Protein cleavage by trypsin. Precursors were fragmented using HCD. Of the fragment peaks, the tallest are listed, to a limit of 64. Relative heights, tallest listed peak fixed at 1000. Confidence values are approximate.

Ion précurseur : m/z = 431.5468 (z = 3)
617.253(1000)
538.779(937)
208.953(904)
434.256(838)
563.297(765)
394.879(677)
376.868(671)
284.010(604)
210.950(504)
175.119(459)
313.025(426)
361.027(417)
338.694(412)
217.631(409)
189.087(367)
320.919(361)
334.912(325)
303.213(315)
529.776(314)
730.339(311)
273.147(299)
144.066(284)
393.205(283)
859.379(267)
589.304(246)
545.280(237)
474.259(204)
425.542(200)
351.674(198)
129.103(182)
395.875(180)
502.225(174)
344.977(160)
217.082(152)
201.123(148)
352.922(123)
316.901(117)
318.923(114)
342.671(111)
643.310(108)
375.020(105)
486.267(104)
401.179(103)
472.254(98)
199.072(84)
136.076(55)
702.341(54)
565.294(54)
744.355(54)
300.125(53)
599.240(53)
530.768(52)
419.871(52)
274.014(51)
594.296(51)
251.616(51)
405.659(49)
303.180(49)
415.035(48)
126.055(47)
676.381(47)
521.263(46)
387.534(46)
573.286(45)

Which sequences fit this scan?
DTERDIEMKR (0.99)

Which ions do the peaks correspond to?
b(5)	617.253
y(8) 2+	538.779
y(3)	434.256
y(4)	563.297
y(1)	175.119
y(5) 2+	338.694
y(3) 2+	217.631
a(2)	189.087
y(2)	303.213
y(8)-H2O 2+	529.776
b(6)	730.339
y(4)-H2O 2+	273.147
y(9) 3+	393.205
b(7)	859.379
y(9) 2+	589.304
y(7) 2+	474.259
prec-H2O 3+	425.542
b(4)	502.225
b(2)	217.082
int ERD	401.179
b(2)-H2O	199.072
a(6)	702.341
b(5)-H2O 2+	300.125
b(5)-H2O	599.240
b(4) 2+	251.616
y(5)	676.381